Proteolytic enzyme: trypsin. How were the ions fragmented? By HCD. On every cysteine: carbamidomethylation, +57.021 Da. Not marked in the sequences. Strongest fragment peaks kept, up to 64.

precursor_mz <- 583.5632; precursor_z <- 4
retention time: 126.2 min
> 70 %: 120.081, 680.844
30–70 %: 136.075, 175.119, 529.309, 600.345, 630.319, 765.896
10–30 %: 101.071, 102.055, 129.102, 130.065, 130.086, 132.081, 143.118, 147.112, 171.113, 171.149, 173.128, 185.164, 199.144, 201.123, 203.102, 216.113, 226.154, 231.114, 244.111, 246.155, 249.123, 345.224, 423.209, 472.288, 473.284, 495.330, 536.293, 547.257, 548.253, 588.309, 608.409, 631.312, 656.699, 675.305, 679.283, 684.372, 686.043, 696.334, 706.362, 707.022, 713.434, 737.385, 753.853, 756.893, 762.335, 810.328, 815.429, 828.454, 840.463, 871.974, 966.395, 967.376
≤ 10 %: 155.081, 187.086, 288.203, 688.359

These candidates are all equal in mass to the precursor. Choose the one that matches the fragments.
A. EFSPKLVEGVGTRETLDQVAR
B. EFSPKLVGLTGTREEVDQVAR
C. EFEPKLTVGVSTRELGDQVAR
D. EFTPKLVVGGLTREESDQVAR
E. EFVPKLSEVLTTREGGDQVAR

Answer: B

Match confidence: very high, 99%
Marked peaks: immonium Q (101.071), a1 (102.055), immonium F (120.081), internal GL-CO (143.118), internal GL (171.113), y1 (175.119), internal PK (226.154), y2 (246.155), a2 (249.123), y3 (345.224), y4 (473.284), internal PKLVG (495.330), y5 (588.309), internal PKLVGL (608.409), y11²⁺ (630.319), y18³⁺ (656.699), y12²⁺ (680.844), b6-H2O (684.372), y13²⁺ (737.385), y14-H2O²⁺ (756.893), y14²⁺ (765.896), y15²⁺ (815.429), b8-H2O (840.463), y16²⁺ (871.974)